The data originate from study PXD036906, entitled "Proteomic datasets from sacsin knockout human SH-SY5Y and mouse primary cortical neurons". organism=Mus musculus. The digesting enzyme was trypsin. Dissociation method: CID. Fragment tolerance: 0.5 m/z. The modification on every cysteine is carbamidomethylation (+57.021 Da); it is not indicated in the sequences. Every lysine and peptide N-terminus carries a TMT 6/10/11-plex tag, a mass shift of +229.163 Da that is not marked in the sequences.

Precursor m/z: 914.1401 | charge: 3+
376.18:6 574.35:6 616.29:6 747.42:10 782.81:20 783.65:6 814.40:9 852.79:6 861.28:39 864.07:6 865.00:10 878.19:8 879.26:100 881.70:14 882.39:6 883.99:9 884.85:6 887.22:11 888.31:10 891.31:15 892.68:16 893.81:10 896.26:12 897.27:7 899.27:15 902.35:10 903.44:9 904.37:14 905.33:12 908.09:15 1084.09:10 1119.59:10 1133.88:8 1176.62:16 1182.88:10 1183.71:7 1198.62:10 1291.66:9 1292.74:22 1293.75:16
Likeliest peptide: GSELGNEPASQTAAPSTTSEVVK with a sodium ion in place of a proton (+21.982 Da); the site is not settled [uncertain, 40%]
Labelled peaks:
376.18 → y1
574.35 → y3
616.29 → b4
747.42 → b13^2
782.81 → b14^2
891.31 → y6
902.35 → y16^2
908.09 → p-18^3
1084.09 → b20^2
1119.59 → y20^2
1133.88 → b21^2
1176.62 → y9
1182.88 → b22^2